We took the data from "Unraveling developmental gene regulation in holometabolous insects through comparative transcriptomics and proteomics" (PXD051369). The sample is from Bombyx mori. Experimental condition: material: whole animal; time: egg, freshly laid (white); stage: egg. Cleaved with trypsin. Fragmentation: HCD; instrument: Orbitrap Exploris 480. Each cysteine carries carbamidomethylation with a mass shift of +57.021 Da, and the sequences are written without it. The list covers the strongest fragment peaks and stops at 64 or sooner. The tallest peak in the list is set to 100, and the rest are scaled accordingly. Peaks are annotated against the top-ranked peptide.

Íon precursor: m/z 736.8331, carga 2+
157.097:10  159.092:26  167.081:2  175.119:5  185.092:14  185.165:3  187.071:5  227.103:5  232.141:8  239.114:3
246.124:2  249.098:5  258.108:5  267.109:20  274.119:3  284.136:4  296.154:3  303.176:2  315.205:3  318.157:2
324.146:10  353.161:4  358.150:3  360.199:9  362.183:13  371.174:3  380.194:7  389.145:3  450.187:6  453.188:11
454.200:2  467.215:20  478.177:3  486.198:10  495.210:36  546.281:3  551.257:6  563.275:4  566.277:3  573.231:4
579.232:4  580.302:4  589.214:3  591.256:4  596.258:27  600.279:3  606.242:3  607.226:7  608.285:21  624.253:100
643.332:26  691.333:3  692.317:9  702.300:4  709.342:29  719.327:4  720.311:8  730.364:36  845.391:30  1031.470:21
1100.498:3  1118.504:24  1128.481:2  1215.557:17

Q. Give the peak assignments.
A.
W immonium: 159.092
y1: 175.119
y2: 232.141
b3: 258.108
y3: 303.176
int PSW-18: 353.161
y4: 360.199
int PSW: 371.174
int SWD: 389.145
int PSWD: 486.198
y5: 546.281
int PSWDS: 573.231
y11^2+: 608.285
y6: 643.332
y7: 730.364
y8: 845.391
y9: 1031.470
y10-18: 1100.498
y10: 1118.504
y11: 1215.557

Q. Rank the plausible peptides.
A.
#1 AGEPSWDSPWGAGR (0.99)

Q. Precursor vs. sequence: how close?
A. Theoretical m/z = 736.8313, thus error = +2.4 ppm.

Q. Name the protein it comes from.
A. Cysteine--tRNA ligase, cytoplasmic (A0A8R1WHT1), residues 316 to 329 (not unique: other genes encoding it, 1).

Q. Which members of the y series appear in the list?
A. y1, y2, y3, y4, y5, y6, y7, y8, y9, y10 and y11.